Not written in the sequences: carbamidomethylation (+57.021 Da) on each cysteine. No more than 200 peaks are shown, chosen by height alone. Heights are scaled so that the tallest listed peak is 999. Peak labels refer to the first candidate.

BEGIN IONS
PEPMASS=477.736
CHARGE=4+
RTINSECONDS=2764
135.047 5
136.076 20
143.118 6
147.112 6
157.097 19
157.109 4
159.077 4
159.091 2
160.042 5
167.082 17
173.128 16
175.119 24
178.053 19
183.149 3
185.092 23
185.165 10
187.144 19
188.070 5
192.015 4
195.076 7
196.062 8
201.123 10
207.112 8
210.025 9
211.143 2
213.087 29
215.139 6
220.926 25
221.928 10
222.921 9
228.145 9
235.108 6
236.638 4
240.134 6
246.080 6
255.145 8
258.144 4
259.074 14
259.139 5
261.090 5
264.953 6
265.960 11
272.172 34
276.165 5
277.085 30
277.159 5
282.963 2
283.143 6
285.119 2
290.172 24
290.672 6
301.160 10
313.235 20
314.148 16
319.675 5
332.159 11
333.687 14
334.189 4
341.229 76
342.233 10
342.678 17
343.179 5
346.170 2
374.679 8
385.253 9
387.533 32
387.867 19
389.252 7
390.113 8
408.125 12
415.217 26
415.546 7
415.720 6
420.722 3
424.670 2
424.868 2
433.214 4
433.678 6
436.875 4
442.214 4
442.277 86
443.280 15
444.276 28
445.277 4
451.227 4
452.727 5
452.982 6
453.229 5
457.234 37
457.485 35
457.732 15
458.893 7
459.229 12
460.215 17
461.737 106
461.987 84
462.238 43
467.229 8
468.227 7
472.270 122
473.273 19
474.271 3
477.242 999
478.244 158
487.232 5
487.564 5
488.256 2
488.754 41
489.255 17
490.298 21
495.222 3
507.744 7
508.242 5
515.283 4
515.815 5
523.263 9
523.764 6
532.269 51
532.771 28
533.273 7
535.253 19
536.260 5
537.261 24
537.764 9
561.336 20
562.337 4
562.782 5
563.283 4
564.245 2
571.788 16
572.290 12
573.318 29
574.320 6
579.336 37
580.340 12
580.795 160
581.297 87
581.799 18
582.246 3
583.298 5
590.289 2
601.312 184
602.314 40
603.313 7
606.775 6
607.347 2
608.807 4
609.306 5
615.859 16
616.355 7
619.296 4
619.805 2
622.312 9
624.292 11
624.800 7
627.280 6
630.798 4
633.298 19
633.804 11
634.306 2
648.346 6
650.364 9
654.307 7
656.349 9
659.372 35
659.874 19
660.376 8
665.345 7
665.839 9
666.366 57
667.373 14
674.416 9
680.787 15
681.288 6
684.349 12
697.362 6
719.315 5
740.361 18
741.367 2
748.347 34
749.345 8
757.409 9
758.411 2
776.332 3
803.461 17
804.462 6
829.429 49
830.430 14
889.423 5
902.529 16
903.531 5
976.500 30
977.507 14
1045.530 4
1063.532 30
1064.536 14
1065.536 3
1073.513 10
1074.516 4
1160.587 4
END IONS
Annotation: y1 at 175.119, y2 at 272.172, y3 at 385.253, y4 at 442.277, y5 at 579.336, y5^2 at 290.172, y6 at 666.366, y6^2 at 333.687, y7 at 829.429, y7^2 at 415.217, y8 at 976.500, y8^2 at 488.754, y9 at 1063.532, y9^2 at 532.269, y10 at 1160.587, y10^2 at 580.795, y10^3 at 387.533, y11^2 at 654.307, b2 at 228.145, b3 at 341.229, b4 at 472.270, b4^2 at 236.638, b5 at 601.312, b5^2 at 301.160, b6 at 748.347, b6^2 at 374.679, y1-H2O at 157.109, y2-NH3 at 255.145, y9-H2O at 1045.530, y9-H2O^2 at 523.263, y10-H2O^2 at 571.788, y11-CH4SO^2 at 622.312, b5-H2O at 583.298, b6-CH4SO at 684.349, a3 at 313.235, a4 at 444.276, a5 at 573.318, precursor-CH4SO^4 at 461.737, internal-PS-CO at 157.097, internal-PS-H2O at 167.082, internal-LP-CO at 183.149, internal-PS at 185.092, internal-SF-CO at 207.112, internal-LP at 211.143, internal-SF at 235.108, internal-EM(+15.99)-H2O at 259.074, internal-ME at 261.090, internal-EM(+15.99) at 277.085, internal-PSF-H2O at 314.148, internal-PSF at 332.159, internal-MEM(+15.99)-H2O at 390.113, internal-MEM(+15.99) at 408.125, internal-PSFY at 495.222, internal-PSFYSH at 719.315, Imm-Y at 136.076, y5^2 iso1 at 290.672, y6^2 iso1 at 334.189, b3 iso1 at 342.233, y10^3 iso1 at 387.867, y7^2 iso1 at 415.720, y4 iso1 at 443.280, a4 iso1 at 445.277, precursor-CH4SO^4 iso1 at 461.987, precursor-CH4SO^4 iso2 at 462.238, b4 iso1 at 473.273, y8^2 iso1 at 489.255, y9-H2O^2 iso1 at 523.764, y9^2 iso1 at 532.771, y9^2 iso2 at 533.273, y10-H2O^2 iso1 at 572.290, a5 iso1 at 574.320, y5 iso1 at 580.340, y10^2 iso1 at 581.297, y10^2 iso2 at 581.799, b5 iso1 at 602.314, b5 iso2 at 603.313, y6 iso1 at 667.373, b6 iso1 at 749.345, y7 iso1 at 830.430, y8 iso1 at 977.507, y9 iso1 at 1064.536, y9 iso2 at 1065.536
Putative peptide: RAIMEM(+15.99)PSFYSHGLPR
Confidence: near certain
Mods: oxidation on M6 | Theoretical neutral mass: 1906.9182 Da | Share of listed intensity explained: 50% | Bond coverage: 14 of 15 | Observed mass: 1906.915 Da

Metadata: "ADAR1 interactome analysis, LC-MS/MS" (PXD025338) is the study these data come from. Sample source (organism): Homo sapiens. Experimental condition: strain: HEK-293T; material: cells. Proteins were subjected to digestion with trypsin. Instrument = Q Exactive; fragmentation = HCD.